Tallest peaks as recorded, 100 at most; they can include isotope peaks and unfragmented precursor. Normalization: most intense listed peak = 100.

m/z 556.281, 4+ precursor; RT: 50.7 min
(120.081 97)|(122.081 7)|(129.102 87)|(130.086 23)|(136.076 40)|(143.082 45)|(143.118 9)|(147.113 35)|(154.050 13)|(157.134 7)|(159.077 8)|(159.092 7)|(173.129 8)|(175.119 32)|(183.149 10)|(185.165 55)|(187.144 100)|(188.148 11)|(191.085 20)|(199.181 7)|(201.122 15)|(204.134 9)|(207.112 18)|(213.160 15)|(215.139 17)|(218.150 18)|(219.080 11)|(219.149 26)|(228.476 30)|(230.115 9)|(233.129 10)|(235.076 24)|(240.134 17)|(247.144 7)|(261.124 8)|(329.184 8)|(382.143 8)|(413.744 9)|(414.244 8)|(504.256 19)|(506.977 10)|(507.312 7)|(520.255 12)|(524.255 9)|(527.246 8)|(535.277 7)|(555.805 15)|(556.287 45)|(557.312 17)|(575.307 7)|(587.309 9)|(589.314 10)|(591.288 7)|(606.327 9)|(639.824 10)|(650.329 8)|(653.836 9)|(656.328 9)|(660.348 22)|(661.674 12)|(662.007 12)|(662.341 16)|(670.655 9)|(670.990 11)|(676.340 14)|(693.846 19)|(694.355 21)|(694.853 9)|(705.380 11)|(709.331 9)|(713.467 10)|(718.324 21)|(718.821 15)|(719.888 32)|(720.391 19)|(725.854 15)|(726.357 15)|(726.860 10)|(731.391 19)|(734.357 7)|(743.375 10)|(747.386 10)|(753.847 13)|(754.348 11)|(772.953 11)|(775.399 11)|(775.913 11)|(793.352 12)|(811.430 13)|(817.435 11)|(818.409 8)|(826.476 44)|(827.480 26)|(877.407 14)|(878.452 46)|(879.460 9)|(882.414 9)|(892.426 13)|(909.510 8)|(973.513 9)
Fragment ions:
ion	m/z
y1	147.113
y2	218.150
y6	793.352
y7	892.426
y12^2	718.324
y13^2	753.847
y15^2	882.414
y17^3	670.655
b2	213.160
y1-H2O	129.102
y1-NH3	130.086
y2-NH3	201.122
y3-H2O	329.184
y12-H2O^2	709.331
a2	185.165
precursor^4	556.287
immonium F	120.081
immonium W	159.092
y17^3+i	670.990
y12^2+i	718.821
y13^2+i	754.348
Interpretation: VIFVEKAPDGHHVWEMEAK
Reliability: 99%
Modifications: none
Molecular formula: C102H152N26O28S
Theoretical neutral mass: 2221.0990 Da
Cleavages seen: 8 of 18
Protein's organism: Homo sapiens
Measured neutral mass: 2221.095 Da
Residues the ladder does not order: V1-I2, F3-V4, E5-K6, P8-H12, W14-E17

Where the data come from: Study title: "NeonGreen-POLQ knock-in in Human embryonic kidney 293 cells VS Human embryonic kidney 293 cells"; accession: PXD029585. Biological source: Homo sapiens. Sample details: strain: HEK-293T; material: nuclear extract; extract: mNeonGreen-Trap immunoprecipitation. Digestion was done with trypsin. Which instrument and fragmentation? Orbitrap Exploris 480 and HCD.